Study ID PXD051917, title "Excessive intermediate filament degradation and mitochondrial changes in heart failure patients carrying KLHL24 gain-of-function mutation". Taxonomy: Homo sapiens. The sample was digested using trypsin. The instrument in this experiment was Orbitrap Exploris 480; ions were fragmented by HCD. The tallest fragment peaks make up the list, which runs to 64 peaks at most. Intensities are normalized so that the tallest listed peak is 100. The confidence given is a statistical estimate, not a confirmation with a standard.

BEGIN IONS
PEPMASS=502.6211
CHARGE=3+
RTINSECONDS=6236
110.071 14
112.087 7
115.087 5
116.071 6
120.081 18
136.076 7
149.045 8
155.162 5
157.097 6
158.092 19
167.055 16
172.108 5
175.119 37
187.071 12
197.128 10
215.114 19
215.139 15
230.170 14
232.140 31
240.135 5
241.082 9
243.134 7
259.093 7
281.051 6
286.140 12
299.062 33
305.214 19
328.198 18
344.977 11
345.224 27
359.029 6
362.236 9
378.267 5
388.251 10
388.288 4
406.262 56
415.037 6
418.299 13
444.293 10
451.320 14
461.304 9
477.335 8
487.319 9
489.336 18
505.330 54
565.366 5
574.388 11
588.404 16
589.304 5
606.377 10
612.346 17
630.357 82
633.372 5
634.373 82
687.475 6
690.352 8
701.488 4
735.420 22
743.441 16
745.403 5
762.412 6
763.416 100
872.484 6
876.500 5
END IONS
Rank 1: [TMTpro]-TVEEIEGVLGR
How sure: near certain
Molecular formula: C59[13C]7H113N15[15N]2O22
Calculated monoisotopic mass: 1504.8422 Da
Precursor error: -0.5 ppm
Intensity explained: 70%
Protein: Colorectal mutant cancer protein (MCC, P23508)
Residues: 208-218
Organism: Homo sapiens
Neutral mass: 1504.841 Da
Ion assignments: b(4) 763.416; y(6) 630.357; b(3) 634.373; b(1) 406.262; b(2) 505.330; y(1) 175.119; y(2) 232.140; y(3) 345.224; a(4) 735.420; whole tag 305.214; y(1)-NH3 158.092; y(2)-NH3 215.114; y(3)-NH3 328.198; y(6)-H2O 612.346; y(7) 743.441; int(EI-CO) 215.139; int(EGV) 286.140; int(EG) 187.071; y(4) 444.293; a(3) 606.377; int(EE-H2O) 241.082; b(2)-H2O 487.319; a(2) 477.335; int(EI) 243.134; imm. R-NH3 112.087; int(EE) 259.093; int(GV) 157.097; y(8) 872.484; a(1) 378.267; b(4)-H2O 745.403; b(5) 876.500
Apparently also in the isolation window: [TMTpro]-LAVLITNSNVR (3+), giving b(2) 489.336; b(3) 588.404; y(5) 589.304; y(6) 690.352; b(4) 701.488